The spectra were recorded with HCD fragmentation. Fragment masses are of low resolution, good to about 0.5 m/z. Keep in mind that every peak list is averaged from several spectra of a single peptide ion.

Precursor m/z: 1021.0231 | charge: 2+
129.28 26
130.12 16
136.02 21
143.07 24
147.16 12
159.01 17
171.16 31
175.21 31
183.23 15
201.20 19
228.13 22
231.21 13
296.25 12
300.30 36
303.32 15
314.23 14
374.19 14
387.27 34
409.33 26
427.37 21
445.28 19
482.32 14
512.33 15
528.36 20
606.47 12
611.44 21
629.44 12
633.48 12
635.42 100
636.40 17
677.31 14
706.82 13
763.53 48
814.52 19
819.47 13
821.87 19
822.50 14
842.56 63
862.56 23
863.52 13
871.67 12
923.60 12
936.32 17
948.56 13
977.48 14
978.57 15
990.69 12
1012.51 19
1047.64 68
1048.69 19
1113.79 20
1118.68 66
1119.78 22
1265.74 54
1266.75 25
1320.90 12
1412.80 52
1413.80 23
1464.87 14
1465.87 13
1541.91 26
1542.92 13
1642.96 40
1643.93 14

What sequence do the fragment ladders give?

The uncharged mass of the precursor at m/z 1021.0231 (2+) is 2040.032 Da.

Start at 19.018 (water plus a proton) and follow the y series from the C-terminus:
y1 175.21: +156.19 = R
y 635.42: +460.21 = an open gap
y 763.53: +128.11 = K/Q
y 862.56: +99.03 = V
y 990.69: +128.13 = K/Q
y 1047.64: +56.95 = G
y 1118.68: +71.04 = A
y 1265.74: +147.06 = F
y 1412.80: +147.06 = F
y 1541.91: +129.11 = E
y 1642.96: +101.05 = T
Remaining mass between the last y ion and MH+: 398.08 = an open gap

b ladder, read from the N-terminal end, beginning with a proton (1.007):
b2 171.16: +170.15 = possibly A + V, or G + L/I (order not shown)
b3 300.30: +129.14 = E
b 629.44: +329.14 = an open gap
b 923.60: +294.16 = possibly F + F, or F + M(+15.99), or M + Y, or M(+15.99) + M(+15.99) (order not shown)

b 300.30 plus y 1642.96 differs from the neutral mass plus two protons by 98.79 = V

Result: [gap 170.15]EVTEFFAG(K/Q)V(K/Q)[gap 460.21]R, incomplete where a mass is shown.

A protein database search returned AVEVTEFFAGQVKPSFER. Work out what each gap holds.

The gap of 170.15 is AV, calculated 170.106.
The gap of 460.21 is PSFE, calculated 460.196.
Calculated mass 2040.032 Da; observed 2040.032 Da.

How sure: 99%
Fragment assignments:
143.07  a2
171.16  b2
175.21  y1
300.30  b3
482.32  b5-H2O
611.44  b6-H2O
629.44  b6
633.48  y11(2+)
635.42  y5
636.40  y5 13C
763.53  y6
862.56  y7
863.52  y7 13C
871.67  y15(2+)
923.60  b8
936.32  y16(2+)
990.69  y8
1047.64  y9
1048.69  y9 13C
1118.68  y10
1119.78  y10 13C
1265.74  y11
1266.75  y11 13C
1412.80  y12
1413.80  y12 13C
1541.91  y13
1542.92  y13 13C
1642.96  y14
1643.93  y14 13C